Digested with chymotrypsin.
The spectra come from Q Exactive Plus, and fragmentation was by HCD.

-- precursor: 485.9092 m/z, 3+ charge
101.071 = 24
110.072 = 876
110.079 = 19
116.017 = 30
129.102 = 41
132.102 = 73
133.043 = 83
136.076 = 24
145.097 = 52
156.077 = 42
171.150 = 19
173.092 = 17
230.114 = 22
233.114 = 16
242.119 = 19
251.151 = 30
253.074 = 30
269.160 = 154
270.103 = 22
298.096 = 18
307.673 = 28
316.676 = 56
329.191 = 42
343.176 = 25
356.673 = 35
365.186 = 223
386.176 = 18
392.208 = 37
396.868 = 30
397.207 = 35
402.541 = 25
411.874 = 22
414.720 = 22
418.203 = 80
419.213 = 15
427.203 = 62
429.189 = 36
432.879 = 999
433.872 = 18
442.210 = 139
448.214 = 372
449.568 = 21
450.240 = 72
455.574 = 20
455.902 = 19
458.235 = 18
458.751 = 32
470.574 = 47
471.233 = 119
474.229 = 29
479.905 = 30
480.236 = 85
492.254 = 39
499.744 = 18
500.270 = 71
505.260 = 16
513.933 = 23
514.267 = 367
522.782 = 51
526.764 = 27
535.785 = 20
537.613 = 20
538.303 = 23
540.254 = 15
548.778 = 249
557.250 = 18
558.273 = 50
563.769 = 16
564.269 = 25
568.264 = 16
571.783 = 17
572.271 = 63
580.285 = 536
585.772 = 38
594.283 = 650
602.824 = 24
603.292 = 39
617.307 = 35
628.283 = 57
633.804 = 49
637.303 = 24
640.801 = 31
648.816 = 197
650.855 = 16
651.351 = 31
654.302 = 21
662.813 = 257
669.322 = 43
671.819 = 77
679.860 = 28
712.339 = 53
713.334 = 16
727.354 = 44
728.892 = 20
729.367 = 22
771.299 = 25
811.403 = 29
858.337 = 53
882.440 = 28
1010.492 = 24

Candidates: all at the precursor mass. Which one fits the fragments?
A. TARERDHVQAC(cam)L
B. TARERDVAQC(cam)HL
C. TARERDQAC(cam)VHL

It is B, TARERDVAQC(cam)HL. The b and y ion matches total 11 for A, 19 for B and 13 for C.

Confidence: 99%
Matched peaks:
132.10: y1
269.16: y2
429.19: y3
557.25: y4
628.28: y5
727.35: y6
499.74: y8++
564.27: y9++
173.09: b2
329.19: b3
458.24: b4
307.67: b5++
729.37: b6
365.19: b6++
414.72: b7++
450.24: b8++
514.27: b9++
594.28: b10++
662.81: b11++
251.15: y2-H2O
633.80: y10-NH3++
669.32: y11-NH3++
712.34: b6-NH3
356.67: b6-NH3++
811.40: b7-NH3
882.44: b8-NH3
1010.49: b9-NH3
505.26: b9-H2O++
585.77: b10-NH3++
654.30: b11-NH3++
145.10: a2
479.91: prec-H2O+++
480.24: prec-NH3+++
270.10: internal C(cam)H-CO
298.10: internal C(cam)H
101.07: imm Q
110.07: imm H
133.04: imm C(cam)